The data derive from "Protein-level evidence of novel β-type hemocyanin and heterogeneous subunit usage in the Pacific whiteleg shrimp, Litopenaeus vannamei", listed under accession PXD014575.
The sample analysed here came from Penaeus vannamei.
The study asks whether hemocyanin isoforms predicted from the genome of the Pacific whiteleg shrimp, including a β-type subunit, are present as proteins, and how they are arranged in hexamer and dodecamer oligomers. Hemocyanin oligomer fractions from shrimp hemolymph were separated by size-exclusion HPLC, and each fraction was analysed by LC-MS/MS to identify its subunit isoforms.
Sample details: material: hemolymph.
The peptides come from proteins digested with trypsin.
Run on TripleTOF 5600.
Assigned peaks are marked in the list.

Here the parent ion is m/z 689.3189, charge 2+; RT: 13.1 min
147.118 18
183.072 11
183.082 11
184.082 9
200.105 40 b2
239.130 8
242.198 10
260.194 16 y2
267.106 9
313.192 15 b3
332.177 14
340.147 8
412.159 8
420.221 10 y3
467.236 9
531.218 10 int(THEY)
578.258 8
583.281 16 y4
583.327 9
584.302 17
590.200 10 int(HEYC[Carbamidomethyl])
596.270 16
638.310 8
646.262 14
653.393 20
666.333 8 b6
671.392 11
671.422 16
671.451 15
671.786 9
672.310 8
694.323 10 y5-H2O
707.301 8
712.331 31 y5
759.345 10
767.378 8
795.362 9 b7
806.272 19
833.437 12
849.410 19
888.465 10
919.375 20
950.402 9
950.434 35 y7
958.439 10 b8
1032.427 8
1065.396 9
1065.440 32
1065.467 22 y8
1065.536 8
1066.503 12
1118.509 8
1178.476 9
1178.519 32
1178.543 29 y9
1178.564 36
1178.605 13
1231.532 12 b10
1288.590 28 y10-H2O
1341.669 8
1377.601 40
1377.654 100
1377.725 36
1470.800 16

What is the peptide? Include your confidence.
AQLDTHEYC[Carbamidomethyl]LK
Reliability: 90%

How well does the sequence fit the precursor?
The deviation from the calculated m/z of 689.3270 is -11.8 ppm.